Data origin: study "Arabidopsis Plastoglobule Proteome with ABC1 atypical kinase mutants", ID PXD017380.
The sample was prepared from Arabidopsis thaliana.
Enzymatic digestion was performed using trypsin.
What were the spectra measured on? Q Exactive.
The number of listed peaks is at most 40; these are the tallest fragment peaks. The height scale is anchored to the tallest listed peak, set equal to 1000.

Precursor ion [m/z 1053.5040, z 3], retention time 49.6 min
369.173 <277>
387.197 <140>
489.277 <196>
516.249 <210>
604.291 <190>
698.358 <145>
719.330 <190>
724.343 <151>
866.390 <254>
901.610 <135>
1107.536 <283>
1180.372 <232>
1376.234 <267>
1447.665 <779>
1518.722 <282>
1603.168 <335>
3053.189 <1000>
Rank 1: DAVTFPGFVDTVYLDAPNELQFDN(+0.98)GLGDK [uncertain]
Peak annotations:
1447.665  y13
1107.536  y10
1518.722  y14
369.173  b4-H2O
866.390  y8
516.249  b5-H2O
604.291  y6
719.330  y7
724.343  y13++